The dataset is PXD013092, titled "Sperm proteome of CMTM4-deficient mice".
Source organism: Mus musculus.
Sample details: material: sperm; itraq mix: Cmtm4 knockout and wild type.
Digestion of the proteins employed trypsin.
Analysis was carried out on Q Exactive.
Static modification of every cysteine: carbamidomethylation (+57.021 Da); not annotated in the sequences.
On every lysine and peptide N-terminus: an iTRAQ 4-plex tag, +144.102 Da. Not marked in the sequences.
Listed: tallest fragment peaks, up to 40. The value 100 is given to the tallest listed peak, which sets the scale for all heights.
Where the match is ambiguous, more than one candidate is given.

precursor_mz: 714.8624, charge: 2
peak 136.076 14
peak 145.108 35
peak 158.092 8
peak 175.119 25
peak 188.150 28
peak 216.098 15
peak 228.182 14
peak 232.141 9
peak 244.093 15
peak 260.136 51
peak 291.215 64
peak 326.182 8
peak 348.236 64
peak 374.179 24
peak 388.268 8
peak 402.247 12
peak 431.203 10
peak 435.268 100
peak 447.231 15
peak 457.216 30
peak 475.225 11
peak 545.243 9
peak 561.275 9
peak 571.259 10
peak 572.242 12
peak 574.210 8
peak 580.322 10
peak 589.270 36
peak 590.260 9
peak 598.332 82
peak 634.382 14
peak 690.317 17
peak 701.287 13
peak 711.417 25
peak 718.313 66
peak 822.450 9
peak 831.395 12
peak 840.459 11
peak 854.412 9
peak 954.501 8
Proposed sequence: DNTNEIYSGK - 99%
Molecular formula: C55[13C]6H97N15[15N]2O22 | Precursor mass error: -2.4 ppm | Backbone bonds with an ion: 9 of 9 | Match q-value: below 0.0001 | Protein match: Integrin beta-1 (Itgb1, P09055) | Location: 542-551 | Species: Mus musculus
Marked peaks: 136.08 is imm Y; 145.11 is intact tag; 216.10 is NT internal; 232.14 is a1; 244.09 is NE internal; 260.14 is b1; 291.22 is y1; 348.24 is y2; 374.18 is b2; 435.27 is y3; 447.23 is a3; 457.22 is b3-18; 475.23 is b3; 561.28 is a4; 571.26 is b4-18; 572.24 is b4-17; 580.32 is y4-18; 589.27 is b4; 598.33 is y4; 690.32 is a5; 701.29 is b5-17; 711.42 is y5; 718.31 is b5; 822.45 is y6-18; 831.40 is b6; 840.46 is y6; 954.50 is y7